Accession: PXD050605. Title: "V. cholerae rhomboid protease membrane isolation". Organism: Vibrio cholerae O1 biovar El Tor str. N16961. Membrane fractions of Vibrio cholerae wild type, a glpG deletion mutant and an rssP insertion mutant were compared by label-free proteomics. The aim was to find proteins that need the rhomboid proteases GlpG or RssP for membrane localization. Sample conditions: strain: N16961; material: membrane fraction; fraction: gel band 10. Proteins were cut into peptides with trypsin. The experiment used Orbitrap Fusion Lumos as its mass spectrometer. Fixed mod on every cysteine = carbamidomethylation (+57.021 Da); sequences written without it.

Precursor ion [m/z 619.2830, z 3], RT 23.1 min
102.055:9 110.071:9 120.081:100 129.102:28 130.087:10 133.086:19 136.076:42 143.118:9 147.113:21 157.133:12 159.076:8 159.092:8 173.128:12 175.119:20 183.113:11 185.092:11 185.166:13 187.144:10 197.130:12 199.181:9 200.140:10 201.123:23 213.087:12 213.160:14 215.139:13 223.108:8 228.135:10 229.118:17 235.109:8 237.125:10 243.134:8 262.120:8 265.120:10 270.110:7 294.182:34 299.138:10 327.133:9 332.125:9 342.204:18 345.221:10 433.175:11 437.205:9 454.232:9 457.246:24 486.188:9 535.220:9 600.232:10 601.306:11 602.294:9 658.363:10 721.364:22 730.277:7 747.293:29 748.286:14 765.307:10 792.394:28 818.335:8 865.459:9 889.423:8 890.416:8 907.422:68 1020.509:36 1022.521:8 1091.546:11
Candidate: ETSADNFAIDATYYFK (prob. 99%)
Modified residues: none | Elemental formula: C85H118N18O29 | Explained intensity: 62% | Bonds covered: 8 of 15 | Measured neutral mass: 1854.827 Da | Stretches of unproven order: E1-F7, T12-Y13
Explained peaks:
a1	102.055
imm. F	120.081
y1-18	129.102
y1-17	130.087
imm. Y	136.076
y1	147.113
SA internal	159.076
ID-28 internal	201.123
b2-18	213.087
ID internal	229.118
TY-28 internal	237.125
NF internal	262.120
TY internal	265.120
y2	294.182
YY-28 internal	299.138
YY internal	327.133
y3	457.246
b5-18	486.188
b6-18	600.232
y5	721.364
b7-18	747.293
b7-17	748.286
b7	765.307
y6	792.394
b8-18	818.335
y7	907.422
y8	1020.509
y9	1091.546